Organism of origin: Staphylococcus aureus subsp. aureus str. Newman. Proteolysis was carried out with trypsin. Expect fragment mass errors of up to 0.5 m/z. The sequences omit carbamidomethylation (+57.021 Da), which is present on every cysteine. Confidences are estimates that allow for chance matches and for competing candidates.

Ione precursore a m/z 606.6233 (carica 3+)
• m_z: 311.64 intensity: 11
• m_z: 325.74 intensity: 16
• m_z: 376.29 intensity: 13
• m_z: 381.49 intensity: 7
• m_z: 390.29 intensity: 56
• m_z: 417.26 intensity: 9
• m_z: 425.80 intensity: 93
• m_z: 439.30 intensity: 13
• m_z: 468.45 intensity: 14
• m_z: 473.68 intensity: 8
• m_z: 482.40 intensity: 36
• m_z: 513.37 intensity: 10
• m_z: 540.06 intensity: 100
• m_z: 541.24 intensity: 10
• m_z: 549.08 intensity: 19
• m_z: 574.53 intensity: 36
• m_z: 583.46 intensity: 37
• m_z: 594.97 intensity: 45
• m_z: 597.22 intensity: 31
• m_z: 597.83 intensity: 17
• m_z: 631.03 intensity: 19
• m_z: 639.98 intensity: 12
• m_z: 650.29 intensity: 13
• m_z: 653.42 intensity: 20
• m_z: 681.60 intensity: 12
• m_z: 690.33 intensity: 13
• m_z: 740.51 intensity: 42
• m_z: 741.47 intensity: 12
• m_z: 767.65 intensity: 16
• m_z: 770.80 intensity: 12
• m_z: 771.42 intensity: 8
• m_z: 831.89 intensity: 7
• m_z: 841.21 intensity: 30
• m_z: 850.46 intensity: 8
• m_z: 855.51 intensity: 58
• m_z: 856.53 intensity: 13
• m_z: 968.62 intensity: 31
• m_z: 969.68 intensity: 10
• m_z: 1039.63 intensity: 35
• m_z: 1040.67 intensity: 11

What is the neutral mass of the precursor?
By the relation M = (m/z − 1.00728) × 3, M is 1816.848 Da.

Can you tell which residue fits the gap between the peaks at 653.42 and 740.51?
It works out to 87.09, which fits serine (S) (residue mass 87.03).

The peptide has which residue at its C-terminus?
Arginine, i.e. R.

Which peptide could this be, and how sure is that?
  HFNNHEALDSLTYTR (0.99)

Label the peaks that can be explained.
y(3)+ at 439.30, y(5)+ at 653.42, y(6)+ at 740.51, y(7)+ at 855.51, y(8)+ at 968.62, y(9)+ at 1039.63, y(13)++ at 767.65, y(14)++ at 841.21, b(4)+ at 513.37, b(5)+ at 650.29, b(5)++ at 325.74, b(6)++ at 390.29, b(7)+ at 850.46, b(7)++ at 425.80, b(8)++ at 482.40, b(9)++ at 540.06, b(10)++ at 583.46, b(11)++ at 639.98, b(12)++ at 690.33, y(14)-H2O++ at 831.89, b(10)-H2O++ at 574.53, b(11)-H2O++ at 631.03, b(12)-H2O++ at 681.60, y(6)+ M+1 at 741.47, y(7)+ M+1 at 856.53, y(8)+ M+1 at 969.68, y(9)+ M+1 at 1040.67

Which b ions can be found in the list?
b4, b5, b6, b7, b8, b9, b10, b11 and b12.

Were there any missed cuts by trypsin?
The peptide contains none.

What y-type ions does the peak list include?
y3, y5, y6, y7, y8, y9, y13 and y14.